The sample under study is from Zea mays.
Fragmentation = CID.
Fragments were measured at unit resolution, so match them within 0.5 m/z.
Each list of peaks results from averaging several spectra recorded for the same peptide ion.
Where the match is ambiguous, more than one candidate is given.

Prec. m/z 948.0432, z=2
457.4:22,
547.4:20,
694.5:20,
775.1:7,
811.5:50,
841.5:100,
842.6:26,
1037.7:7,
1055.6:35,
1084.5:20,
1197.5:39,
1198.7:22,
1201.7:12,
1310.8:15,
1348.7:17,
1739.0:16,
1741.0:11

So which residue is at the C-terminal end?
K = lysine.

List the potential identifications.
1) [TMT6plex]-VQQLLQDFFNGK[TMT6plex] (99%)

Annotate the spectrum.
y3 +NGK[TMT6plex] (547.4); y4 +F (694.5); y5 +F (841.5); y7 +QD (1084.5); y8 +L (1197.5); y9 +L (1310.8); b2 +[TMT6plex]-VQ (457.4); b5 +QLL (811.5); b8 +QDF (1201.7); b9 +F (1348.7); y11-18^2 (775.1); b7-17 (1037.7); y5 iso1 (842.6); y8 iso1 (1198.7)